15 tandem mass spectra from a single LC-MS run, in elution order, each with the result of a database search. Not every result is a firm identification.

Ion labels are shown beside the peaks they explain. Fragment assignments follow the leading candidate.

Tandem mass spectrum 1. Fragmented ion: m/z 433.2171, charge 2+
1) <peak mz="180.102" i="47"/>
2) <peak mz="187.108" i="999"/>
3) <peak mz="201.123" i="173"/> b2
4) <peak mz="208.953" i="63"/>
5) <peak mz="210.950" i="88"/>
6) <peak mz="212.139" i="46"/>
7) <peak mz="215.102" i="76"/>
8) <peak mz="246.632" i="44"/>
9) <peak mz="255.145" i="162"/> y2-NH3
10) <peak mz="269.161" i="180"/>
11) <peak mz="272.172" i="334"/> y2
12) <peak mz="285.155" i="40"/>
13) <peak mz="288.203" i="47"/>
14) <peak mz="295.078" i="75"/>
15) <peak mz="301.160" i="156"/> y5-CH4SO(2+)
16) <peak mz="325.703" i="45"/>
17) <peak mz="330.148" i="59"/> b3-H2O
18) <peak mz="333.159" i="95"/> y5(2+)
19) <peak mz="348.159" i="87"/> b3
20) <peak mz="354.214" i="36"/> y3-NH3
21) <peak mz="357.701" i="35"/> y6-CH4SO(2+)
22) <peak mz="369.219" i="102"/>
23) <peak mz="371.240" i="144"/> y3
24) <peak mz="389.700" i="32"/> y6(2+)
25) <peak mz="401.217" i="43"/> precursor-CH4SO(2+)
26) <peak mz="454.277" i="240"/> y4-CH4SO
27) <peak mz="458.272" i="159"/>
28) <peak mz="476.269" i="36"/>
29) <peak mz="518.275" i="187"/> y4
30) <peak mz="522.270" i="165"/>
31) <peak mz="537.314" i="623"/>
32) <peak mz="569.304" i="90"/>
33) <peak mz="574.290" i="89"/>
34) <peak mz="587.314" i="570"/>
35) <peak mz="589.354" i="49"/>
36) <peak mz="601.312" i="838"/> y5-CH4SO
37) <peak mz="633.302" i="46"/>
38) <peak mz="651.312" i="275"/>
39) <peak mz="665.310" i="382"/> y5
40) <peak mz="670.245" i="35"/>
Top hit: SIM[+15.9949]M[+15.9949]VPR [high, 99%]

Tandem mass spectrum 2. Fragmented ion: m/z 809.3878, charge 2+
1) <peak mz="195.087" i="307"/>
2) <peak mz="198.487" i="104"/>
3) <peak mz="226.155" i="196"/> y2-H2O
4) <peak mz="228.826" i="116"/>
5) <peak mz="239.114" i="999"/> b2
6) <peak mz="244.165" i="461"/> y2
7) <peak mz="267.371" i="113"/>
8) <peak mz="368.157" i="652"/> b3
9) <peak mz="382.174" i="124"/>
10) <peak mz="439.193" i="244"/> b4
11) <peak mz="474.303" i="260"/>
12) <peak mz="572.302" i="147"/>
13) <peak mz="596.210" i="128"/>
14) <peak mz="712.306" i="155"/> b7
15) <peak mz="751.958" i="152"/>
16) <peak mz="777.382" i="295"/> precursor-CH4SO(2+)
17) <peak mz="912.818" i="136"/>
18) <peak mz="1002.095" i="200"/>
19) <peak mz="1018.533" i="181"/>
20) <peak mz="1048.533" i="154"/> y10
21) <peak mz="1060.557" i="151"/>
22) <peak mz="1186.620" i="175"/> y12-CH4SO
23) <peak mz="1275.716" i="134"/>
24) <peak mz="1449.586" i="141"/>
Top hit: THEAMAALAETM[+15.9949]TPK [fairly high, 85%]; or THEAM[+15.9949]AALAETMTPK [very low, 5%]
Localization is not certain.

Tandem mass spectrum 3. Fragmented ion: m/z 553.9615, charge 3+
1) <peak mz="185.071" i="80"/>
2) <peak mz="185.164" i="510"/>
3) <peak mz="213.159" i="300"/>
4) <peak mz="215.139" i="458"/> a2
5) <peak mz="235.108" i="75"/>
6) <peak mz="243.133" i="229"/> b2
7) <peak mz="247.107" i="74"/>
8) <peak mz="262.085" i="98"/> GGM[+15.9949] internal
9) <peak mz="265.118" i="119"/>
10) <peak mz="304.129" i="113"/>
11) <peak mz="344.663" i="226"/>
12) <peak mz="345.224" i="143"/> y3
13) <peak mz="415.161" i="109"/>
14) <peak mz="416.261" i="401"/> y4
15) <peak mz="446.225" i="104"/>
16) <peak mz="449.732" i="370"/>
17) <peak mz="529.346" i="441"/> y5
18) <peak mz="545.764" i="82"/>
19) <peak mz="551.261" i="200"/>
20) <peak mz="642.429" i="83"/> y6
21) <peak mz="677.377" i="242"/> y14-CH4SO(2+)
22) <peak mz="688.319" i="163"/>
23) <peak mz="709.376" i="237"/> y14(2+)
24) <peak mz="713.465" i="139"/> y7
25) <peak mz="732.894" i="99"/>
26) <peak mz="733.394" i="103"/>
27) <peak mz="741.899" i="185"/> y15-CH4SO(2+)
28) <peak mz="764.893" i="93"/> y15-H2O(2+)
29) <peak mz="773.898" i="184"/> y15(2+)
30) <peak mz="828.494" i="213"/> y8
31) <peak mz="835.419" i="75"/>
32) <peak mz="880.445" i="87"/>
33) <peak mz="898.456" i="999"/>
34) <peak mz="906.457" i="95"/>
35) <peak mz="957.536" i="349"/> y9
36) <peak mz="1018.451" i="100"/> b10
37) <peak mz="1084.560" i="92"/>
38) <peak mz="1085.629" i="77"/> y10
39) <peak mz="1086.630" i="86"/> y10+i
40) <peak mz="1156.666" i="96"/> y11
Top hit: IEGGM[+15.9949]AKEDAILAAVR [high, 99%]

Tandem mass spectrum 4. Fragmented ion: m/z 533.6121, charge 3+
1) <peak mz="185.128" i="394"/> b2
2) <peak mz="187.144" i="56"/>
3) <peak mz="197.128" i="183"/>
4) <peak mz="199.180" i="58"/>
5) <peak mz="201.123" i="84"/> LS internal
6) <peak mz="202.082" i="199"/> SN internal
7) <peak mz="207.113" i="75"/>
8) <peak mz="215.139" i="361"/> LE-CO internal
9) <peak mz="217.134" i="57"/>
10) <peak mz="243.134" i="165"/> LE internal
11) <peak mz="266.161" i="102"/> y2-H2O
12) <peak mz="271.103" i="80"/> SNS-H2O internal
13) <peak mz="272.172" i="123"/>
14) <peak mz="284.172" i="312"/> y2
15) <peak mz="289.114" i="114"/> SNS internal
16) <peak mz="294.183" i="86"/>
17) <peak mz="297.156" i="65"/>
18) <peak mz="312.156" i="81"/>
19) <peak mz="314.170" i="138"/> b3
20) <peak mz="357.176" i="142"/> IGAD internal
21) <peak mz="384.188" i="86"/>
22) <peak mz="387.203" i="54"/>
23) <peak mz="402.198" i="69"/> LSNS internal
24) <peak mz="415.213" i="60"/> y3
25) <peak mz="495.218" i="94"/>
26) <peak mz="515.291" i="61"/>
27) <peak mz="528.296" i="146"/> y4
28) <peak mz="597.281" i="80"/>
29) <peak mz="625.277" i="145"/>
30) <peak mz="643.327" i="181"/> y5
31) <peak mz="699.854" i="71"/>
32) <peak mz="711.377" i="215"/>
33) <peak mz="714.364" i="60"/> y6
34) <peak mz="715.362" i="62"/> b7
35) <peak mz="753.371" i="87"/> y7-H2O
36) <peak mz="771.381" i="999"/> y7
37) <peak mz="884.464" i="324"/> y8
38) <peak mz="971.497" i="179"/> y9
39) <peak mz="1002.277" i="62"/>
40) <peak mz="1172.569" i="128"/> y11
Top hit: ALELSNSIGADLMHK [high, 99%]

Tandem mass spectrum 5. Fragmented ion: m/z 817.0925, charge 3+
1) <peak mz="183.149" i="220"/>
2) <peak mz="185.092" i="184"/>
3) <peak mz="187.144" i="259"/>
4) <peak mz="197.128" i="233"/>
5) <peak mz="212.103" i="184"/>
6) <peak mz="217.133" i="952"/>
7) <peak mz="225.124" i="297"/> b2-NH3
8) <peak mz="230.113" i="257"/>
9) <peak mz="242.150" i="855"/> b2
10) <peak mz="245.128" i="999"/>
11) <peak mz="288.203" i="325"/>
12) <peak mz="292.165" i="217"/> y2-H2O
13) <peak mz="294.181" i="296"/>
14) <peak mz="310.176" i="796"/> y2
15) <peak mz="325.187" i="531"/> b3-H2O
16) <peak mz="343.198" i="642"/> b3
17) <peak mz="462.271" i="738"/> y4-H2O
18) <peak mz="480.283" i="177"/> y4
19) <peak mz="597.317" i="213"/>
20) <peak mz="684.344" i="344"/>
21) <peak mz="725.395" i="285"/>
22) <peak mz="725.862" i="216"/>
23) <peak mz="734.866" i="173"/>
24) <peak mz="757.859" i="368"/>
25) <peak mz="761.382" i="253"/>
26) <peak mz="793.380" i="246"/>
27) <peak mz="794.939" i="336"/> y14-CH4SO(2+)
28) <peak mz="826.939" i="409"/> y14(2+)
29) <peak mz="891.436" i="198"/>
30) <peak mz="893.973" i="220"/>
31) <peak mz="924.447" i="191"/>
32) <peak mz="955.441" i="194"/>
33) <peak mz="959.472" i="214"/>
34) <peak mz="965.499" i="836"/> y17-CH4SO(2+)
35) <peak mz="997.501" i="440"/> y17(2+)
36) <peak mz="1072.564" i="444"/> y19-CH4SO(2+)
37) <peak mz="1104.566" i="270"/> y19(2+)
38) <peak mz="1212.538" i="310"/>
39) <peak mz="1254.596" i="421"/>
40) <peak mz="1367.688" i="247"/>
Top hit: IQTLPEDKRAEIEADIM[+15.9949]AVYK [fairly high, 90%]

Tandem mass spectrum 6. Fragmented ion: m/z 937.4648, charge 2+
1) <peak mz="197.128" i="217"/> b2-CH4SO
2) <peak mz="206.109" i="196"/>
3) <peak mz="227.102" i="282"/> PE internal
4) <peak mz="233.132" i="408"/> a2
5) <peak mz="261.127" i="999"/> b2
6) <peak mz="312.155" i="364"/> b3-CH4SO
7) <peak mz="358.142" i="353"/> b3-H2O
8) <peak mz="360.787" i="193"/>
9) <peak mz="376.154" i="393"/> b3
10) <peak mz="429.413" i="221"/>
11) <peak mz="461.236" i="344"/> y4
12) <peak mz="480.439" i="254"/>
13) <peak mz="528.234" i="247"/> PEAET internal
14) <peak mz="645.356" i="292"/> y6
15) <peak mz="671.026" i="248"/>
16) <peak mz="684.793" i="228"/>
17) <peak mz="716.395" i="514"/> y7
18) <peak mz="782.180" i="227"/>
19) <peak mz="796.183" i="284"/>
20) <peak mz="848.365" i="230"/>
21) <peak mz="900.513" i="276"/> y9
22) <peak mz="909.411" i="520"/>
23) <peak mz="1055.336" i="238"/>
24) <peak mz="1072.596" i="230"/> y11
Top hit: M[+15.9949]LDPEAETAAIAAIDQAK [fairly high, 90%]

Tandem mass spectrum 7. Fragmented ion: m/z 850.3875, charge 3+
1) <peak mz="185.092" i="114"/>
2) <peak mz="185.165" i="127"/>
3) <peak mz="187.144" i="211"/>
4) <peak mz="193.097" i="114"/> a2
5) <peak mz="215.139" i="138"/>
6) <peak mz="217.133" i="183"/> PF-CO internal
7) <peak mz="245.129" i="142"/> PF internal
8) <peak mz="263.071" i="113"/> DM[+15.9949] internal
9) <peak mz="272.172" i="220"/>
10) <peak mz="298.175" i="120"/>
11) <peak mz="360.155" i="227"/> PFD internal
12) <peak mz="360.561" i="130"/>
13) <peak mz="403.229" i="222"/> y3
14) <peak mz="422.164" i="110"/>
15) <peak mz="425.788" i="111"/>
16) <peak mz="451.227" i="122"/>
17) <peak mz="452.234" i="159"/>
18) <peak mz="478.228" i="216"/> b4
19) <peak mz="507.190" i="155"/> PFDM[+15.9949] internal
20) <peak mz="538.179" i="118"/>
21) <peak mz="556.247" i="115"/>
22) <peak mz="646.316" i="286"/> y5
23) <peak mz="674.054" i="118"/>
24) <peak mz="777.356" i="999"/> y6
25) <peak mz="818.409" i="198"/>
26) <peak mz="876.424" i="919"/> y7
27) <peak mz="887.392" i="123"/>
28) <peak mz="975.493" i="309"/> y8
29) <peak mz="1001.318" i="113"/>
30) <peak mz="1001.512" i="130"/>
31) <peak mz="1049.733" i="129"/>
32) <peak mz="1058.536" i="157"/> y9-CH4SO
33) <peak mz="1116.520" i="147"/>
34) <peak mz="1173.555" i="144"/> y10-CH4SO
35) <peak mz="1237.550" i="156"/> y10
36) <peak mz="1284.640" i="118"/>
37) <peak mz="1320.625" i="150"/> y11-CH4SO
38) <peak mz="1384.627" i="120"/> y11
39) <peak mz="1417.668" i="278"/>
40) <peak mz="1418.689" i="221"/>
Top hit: GYKEEGTTTTPFDM[+15.9949]VVMNELDR [fairly high, 90%]

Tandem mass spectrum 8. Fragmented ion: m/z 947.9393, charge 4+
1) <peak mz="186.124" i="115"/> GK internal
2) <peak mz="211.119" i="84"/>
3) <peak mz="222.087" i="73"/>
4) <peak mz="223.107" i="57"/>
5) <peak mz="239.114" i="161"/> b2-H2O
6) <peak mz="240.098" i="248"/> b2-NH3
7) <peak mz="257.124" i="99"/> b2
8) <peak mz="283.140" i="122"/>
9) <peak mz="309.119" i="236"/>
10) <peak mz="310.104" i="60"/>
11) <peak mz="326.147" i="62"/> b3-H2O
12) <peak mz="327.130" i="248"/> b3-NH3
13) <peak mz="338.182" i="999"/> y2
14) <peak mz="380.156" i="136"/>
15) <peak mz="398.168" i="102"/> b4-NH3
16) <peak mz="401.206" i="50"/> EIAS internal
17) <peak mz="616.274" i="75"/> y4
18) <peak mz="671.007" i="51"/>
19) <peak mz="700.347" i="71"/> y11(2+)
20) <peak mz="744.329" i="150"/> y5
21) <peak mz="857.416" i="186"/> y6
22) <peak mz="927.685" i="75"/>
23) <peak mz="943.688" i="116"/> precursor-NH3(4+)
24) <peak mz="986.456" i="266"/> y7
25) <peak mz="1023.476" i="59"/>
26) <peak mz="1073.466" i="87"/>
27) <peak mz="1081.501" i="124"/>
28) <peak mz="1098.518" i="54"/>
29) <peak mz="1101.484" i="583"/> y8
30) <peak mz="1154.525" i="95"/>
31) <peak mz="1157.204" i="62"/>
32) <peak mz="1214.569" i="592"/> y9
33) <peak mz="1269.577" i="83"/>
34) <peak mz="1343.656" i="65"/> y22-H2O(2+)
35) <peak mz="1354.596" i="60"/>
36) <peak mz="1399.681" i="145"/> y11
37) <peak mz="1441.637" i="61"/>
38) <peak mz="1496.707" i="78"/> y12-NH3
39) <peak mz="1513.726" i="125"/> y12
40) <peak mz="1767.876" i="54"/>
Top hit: QQSAGSYSEM[+15.9949]TQYREEIASLNGKIDELQYDYR [fairly high, 90%]

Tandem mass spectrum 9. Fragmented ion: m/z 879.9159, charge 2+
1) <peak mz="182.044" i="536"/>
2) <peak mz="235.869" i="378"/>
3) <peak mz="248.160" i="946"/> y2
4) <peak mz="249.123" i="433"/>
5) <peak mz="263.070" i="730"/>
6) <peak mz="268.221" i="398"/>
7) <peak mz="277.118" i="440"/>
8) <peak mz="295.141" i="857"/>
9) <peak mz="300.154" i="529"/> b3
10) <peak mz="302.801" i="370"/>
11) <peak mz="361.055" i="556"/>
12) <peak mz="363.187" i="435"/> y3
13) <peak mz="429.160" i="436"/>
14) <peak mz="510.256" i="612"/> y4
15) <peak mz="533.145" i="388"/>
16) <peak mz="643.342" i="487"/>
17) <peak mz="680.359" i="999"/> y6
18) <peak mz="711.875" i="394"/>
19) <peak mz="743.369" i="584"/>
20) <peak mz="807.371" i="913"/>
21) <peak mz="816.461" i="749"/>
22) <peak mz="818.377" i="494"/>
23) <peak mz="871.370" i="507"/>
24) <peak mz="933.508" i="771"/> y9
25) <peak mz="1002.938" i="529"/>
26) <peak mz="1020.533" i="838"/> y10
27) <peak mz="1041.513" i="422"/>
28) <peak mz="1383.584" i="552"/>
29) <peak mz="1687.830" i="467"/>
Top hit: ALDM[+15.9949]YESGPVGLFDTK [fairly high, 90%]

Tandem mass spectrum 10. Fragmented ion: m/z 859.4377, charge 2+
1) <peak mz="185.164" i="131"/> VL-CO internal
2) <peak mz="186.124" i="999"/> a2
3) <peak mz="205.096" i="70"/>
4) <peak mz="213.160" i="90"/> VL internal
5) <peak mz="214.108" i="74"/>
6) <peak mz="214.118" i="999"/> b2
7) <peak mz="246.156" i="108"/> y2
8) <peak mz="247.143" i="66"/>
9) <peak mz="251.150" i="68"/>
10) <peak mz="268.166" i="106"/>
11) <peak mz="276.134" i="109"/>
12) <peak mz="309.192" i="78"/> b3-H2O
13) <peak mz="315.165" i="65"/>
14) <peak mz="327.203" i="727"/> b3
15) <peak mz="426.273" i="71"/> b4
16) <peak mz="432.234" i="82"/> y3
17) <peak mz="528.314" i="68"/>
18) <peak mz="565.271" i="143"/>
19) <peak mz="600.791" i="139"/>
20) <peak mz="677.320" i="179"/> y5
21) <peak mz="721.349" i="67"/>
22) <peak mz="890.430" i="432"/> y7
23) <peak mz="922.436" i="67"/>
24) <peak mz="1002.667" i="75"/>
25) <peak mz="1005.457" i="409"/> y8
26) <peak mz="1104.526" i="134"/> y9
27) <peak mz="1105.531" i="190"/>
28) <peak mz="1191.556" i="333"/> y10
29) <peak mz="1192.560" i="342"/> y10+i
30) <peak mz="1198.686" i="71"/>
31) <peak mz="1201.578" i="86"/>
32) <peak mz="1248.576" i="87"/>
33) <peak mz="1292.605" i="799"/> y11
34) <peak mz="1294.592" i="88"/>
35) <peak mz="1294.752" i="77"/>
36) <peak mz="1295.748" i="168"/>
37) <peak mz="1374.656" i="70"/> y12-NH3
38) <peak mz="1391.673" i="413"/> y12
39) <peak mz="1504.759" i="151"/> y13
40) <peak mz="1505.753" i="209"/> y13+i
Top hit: NVLVTSVDNVMNWAR [high, 99%]

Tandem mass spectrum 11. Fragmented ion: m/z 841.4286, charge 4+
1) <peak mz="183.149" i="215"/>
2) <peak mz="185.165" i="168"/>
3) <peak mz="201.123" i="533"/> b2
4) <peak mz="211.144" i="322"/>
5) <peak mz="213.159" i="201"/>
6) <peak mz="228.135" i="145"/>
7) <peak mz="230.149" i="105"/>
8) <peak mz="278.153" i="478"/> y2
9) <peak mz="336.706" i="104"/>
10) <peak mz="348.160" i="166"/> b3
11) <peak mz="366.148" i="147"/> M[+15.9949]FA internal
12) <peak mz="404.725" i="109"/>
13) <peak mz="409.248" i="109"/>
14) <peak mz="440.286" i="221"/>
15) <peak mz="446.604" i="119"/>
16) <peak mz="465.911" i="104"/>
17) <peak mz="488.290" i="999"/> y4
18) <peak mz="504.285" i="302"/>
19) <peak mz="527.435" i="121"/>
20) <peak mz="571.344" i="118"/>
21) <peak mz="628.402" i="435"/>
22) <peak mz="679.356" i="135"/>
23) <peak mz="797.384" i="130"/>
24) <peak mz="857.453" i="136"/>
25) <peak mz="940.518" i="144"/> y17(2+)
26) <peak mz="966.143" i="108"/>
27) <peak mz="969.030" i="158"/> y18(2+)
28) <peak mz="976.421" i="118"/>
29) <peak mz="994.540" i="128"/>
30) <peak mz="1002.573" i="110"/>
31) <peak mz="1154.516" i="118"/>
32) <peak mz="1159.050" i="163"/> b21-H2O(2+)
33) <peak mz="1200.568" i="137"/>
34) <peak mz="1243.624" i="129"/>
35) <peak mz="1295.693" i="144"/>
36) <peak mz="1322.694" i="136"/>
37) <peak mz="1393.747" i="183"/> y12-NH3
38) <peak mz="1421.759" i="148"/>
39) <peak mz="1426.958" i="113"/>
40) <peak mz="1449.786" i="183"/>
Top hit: TVM[+15.9949]FAIDHGYFQGPTTGLERPDVNIVPLMK [low, 60%]

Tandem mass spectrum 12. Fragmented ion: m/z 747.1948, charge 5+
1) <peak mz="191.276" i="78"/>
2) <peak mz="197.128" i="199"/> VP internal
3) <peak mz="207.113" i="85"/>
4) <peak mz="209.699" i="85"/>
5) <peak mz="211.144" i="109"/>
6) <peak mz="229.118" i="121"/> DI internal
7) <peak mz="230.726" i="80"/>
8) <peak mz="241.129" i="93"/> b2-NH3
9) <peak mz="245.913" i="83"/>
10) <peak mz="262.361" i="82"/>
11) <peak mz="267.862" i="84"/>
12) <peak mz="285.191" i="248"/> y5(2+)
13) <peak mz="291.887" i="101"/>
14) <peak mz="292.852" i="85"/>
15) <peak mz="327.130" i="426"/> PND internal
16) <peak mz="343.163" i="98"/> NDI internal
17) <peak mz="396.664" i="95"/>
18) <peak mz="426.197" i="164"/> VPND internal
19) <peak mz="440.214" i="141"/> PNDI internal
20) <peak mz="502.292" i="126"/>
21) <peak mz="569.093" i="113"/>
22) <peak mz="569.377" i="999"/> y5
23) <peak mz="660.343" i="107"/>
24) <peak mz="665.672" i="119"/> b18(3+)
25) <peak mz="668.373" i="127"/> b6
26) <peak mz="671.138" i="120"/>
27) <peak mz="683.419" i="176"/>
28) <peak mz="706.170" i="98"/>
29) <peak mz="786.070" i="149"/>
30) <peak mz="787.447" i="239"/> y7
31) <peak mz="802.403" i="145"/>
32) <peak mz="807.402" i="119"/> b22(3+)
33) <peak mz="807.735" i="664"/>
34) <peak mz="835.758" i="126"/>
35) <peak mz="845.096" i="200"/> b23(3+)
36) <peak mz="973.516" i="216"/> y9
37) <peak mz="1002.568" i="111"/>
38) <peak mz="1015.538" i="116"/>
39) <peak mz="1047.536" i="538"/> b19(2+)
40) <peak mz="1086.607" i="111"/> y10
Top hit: TRPELAM[+15.9949]VDSDKGITNLHVPNDIIIDASMPVVVR [fairly high, 90%]

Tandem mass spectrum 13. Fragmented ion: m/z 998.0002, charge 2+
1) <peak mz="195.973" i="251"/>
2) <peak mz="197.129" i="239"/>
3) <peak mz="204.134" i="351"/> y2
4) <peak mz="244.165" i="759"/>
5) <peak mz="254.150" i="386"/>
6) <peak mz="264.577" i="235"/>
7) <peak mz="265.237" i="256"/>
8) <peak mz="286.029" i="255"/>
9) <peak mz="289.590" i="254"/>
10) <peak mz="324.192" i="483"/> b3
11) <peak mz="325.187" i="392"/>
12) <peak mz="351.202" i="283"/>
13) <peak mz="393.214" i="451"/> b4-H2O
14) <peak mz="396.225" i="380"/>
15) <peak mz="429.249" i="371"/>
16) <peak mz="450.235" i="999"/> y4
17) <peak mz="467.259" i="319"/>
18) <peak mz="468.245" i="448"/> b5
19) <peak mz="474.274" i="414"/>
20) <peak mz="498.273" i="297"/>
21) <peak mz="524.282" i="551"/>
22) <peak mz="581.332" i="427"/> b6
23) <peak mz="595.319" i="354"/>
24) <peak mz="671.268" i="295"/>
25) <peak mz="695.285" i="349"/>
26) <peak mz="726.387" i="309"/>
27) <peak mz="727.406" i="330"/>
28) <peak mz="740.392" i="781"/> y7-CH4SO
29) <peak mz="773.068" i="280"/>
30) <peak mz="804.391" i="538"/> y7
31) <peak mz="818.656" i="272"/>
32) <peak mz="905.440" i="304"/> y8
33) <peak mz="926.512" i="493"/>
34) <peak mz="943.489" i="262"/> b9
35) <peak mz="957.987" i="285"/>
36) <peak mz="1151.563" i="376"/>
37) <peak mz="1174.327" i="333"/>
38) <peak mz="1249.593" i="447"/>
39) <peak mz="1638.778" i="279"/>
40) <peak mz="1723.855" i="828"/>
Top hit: [-17.0265]-QVLSGIAQYFTPEQM[+15.9949]VGK [fairly high, 90%]

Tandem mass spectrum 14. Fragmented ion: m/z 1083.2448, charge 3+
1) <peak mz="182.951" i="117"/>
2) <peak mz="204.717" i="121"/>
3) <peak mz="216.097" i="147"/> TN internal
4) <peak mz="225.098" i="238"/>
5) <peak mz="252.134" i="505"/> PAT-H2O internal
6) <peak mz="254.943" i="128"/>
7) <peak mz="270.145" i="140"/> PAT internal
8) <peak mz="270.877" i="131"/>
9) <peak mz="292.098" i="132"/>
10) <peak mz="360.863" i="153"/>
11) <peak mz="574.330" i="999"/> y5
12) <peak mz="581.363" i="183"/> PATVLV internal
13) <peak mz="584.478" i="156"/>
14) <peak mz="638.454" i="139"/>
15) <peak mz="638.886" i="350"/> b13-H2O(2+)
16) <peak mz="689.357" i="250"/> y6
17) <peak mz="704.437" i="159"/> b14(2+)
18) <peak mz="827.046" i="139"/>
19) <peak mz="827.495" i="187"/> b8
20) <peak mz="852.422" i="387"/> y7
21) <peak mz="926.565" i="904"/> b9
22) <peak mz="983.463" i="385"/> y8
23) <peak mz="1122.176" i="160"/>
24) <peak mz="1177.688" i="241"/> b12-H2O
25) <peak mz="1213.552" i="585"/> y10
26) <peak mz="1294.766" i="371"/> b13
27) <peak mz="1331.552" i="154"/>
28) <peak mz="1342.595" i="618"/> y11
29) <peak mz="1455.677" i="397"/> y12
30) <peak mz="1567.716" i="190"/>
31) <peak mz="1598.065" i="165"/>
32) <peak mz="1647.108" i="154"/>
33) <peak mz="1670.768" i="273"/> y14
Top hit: KVAVTTNIVPATVLVASQLETEMYDGQTLR [fairly high, 90%]

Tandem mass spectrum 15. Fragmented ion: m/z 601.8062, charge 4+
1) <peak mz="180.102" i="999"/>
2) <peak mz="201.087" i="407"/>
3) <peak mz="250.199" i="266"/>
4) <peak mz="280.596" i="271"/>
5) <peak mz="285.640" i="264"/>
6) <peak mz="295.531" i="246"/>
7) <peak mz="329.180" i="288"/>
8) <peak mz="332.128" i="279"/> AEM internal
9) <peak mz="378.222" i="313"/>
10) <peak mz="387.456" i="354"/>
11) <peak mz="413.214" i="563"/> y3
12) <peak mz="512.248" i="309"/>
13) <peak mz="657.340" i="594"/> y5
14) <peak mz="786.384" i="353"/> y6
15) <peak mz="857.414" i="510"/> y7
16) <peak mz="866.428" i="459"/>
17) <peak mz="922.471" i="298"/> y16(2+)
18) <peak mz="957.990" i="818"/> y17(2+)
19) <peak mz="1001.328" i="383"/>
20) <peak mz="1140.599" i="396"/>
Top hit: IM[+15.9949]TQALADRLAEAFAEMLHEK [fairly high, 90%]

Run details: The sample derives from Chlorobaculum tepidum TLS. Sample conditions: material: whole cell lysate; time: 40 hours post incubation. The enzyme used for digestion was trypsin. Which fragmentation method? HCD.